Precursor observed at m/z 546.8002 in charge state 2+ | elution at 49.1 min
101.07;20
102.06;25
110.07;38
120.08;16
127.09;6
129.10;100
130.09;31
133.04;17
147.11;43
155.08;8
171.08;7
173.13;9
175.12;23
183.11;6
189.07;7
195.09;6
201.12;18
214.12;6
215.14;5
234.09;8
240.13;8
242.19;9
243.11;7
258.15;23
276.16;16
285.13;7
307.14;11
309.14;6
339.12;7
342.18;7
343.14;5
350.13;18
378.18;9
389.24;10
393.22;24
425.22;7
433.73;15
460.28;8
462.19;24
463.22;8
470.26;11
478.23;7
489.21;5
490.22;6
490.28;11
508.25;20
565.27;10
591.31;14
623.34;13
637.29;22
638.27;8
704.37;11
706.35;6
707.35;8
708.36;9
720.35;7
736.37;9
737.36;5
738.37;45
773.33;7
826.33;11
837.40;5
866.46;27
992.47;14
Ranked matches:
1. [+42.0106]-ALKDYALEK (very high)
PTMs: acetylation on the N-terminus | Chemical formula: C50H81N11O16 | Error: -0.4 ppm | Matched intensity: 46% | Backbone bonds with an ion: 8 of 8 | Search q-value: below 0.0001 | Protein match: DNA replication licensing factor MCM7 (MCM7, P33993) | Location: 2-10 | Species: Homo sapiens | Measured neutral mass: 1091.586 Da
Annotation:
y(1) 147.11
y(2) 276.16
y(3) 389.24
y(4) 460.28
y(5) 623.34
y(6) 738.37
y(7) 866.46
y(7)^2 433.73
y(8)^2 490.28
b(4) 470.26
y(1)-H2O 129.10
y(1)-NH3 130.09
y(2)-H2O 258.15
y(6)-H2O 720.35
y(7)-NH3^2 425.22
int(DYA) 350.13
int(DYAL) 463.22
int(KDYA) 478.23
imm. E 102.06

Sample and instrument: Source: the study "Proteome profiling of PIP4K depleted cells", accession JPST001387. The sample comes from Homo sapiens. The sample: strain: U2OS; material: cells. Protein digestion was performed with trypsin. MS instrument: Q Exactive.